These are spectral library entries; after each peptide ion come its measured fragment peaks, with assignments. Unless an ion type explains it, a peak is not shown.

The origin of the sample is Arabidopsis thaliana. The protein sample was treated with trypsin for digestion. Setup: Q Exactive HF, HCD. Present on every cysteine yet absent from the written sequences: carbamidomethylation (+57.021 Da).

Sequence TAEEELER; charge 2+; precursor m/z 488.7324
102.055 | 8 <E immonium>; 145.097 | 100 <a2>; 173.092 | 66 <b2>; 175.120 | 22 <y1>; 201.088 | 6 <int(AE)>; 231.096 | 2 <int(EE-CO)>; 241.082 | 4 <int(EE-H2O)>; 243.133 | 3 <int(EL)>; 259.092 | 2 <int(EE)>; 284.121 | 3 <b3-H2O>
302.134 | 3 <b3>; 304.162 | 17 <y2>; 417.244 | 22 <y3>; 528.278 | 2 <y4-H2O>; 546.291 | 23 <y4>; 657.317 | 2 <y5-H2O>; 675.330 | 54 <y5>; 786.357 | 14 <y6-H2O>; 804.374 | 95 <y6>; 875.407 | 18 <y7>
Confidence: almost certain

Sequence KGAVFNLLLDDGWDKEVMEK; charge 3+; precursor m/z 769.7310
102.055 | 13 <E immonium>; 120.081 | 40 <b3-H2O²⁺>; 129.103 | 100 <y1-H2O>; 130.086 | 37 <y1-NH3>; 147.113 | 66 <y1>; 159.091 | 13 <W immonium>; 240.135 | 10 <b3-NH3>; 258.145 | 27 <y2-H2O>; 276.154 | 33 <y2>; 356.225 | 14 <b4>
407.194 | 12 <y3>; 561.269 | 43 <y9²⁺>; 617.337 | 12 <b6>; 618.780 | 17 <y10²⁺>; 730.432 | 47 <b7>; 764.052 | 35 <precursor-NH3³⁺>; 843.510 | 54 <b8>; 878.433 | 15 <y7>; 976.475 | 15 <y16²⁺>; 1017.000 | 10 <y17-H2O²⁺>
1071.623 | 14 <b10>; 1090.036 | 41 <y19²⁺>; 1186.635 | 10 <b11>; 1351.582 | 34 <y11>
Confidence: almost certain

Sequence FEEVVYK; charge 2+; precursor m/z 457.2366
102.055 | 4 <E immonium>; 120.081 | 100 <F immonium>; 129.102 | 17 <y1-H2O>; 130.086 | 9 <y1-NH3>; 136.076 | 23 <Y immonium>; 147.113 | 14 <y1>; 201.123 | 4 <int(EV-CO)>; 229.119 | 7 <int(EV)>; 249.123 | 42 <a2>; 277.119 | 18 <b2>
292.165 | 2 <y2-H2O>; 310.176 | 31 <y2>; 328.187 | 4 <int(EVV)>; 358.160 | 4 <int(EEV)>; 406.162 | 4 <b3>; 409.245 | 8 <y3>; 508.312 | 4 <y4>; 619.345 | 4 <y5-H2O>; 637.357 | 29 <y5>; 766.399 | 22 <y6>
Confidence: almost certain

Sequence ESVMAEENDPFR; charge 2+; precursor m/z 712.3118
102.056 | 3 <a1>; 104.053 | 12 <M immonium>; 175.090 | 3 <int(MA-CO)>; 175.119 | 11 <y1>; 189.087 | 8 <a2>; 199.071 | 34 <b2-H2O>; 201.087 | 7 <int(AE)>; 203.085 | 10 <int(MA)>; 203.121 | 11 <int(VM-CO)>; 217.082 | 21 <b2>
231.117 | 8 <int(VM)>; 241.080 | 2 <int(EE-H2O)>; 259.092 | 2 <int(EE)>; 288.155 | 2 <a3>; 298.140 | 70 <b3-H2O>; 302.154 | 3 <int(VMA)>; 316.150 | 39 <b3>; 318.147 | 3 <int(SVM)>; 332.127 | 7 <int(MAE)>; 402.216 | 5 <y3-NH3>
419.240 | 84 <y3>; 429.179 | 22 <b4-H2O>; 447.191 | 5 <b4>; 461.166 | 2 <int(MAEE)>; 500.217 | 13 <b5-H2O>; 534.267 | 10 <y4>; 554.740 | 2 <y9²⁺>; 648.312 | 20 <y5>; 777.353 | 37 <y6>; 888.380 | 5 <y7-H2O>
906.395 | 64 <y7>; 959.426 | 2 <y8-H2O>; 960.407 | 6 <y8-NH3>; 977.432 | 100 <y8>; 1108.471 | 63 <y9>; 1207.542 | 7 <y10>
Confidence: almost certain